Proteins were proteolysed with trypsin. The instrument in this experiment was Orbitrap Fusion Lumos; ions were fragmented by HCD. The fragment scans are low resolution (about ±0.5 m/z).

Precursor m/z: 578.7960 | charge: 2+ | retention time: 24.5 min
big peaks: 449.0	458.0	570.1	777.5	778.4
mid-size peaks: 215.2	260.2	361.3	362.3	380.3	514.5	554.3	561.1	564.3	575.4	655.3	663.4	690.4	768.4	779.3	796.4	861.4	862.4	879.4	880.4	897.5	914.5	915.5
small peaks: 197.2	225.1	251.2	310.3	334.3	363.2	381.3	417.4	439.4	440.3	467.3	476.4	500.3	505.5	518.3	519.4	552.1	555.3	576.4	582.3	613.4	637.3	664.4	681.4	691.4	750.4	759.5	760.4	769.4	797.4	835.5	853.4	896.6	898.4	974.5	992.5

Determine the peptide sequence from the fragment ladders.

The precursor has m/z 578.7960 and charge 2+, which gives a neutral mass of 1155.577 Da.

y ions read from the C-terminal end; the starting point is water plus a proton (19.018):
y2 260.2: +241.2 = maybe K/Q + L/I; order not shown
y3 361.3: +101.1 = T
y4 476.4: +115.1 = D
y5 575.4: +99.0 = V
y6 690.4: +115.0 = D
y7 777.5: +87.1 = S
y8 914.5: +137.0 = H
Between the last y ion and the whole peptide (MH+): 242.1 = maybe E + L/I, or K/Q + N; order not shown

b series (read from the N-terminus; start 1.007, a proton):
b? 380.3: +379.3 = a gap of unknown composition
b? 467.3: +87.0 = S
b? 582.3: +115.0 = D
b? 681.4: +99.1 = V
b? 796.4: +115.0 = D
b? 897.5: +101.1 = T
Remaining mass between the last b ion and MH+ - H2O: 241.1 = maybe K/Q + L/I; order not shown

Result: <242.1>HSDVDT<241.2>, incomplete where a mass is shown.

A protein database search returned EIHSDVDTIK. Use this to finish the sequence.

- EI: calculated 242.127, observed 242.1
- IK: calculated 241.179, observed 241.2
Total: 1155.577 Da calculated, 1155.577 Da from the precursor.

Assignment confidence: 99%
Annotated peaks: 215.2 a2+ | 225.1 b2-H2O+ | 260.2 y2+ | 361.3 y3+ | 362.3 b3-H2O+ | 380.3 b3+ | 381.3 b3+ 13C | 449.0 y8-H2O++ or b8++ | 458.0 y8++ | 467.3 b4+ | 476.4 y4+ | 514.5 y9++ | 554.3 a5+ | 564.3 b5-H2O+ | 570.1 prec-H2O++ | 575.4 y5+ | 576.4 y5+ 13C | 582.3 b5+ | 663.4 b6-H2O+ | 664.4 b6-H2O+ 13C | 681.4 b6+ | 690.4 y6+ | 691.4 y6+ 13C | 759.5 y7-H2O+ | 768.4 a7+ | 777.5 y7+ | 778.4 y7+ 13C | 796.4 b7+ | 797.4 b7+ 13C | 879.4 b8-H2O+ | 880.4 b8-H2O+ 13C | 897.5 b8+ | 898.4 b8+ 13C | 914.5 y8+ | 915.5 y8+ 13C | 992.5 b9-H2O+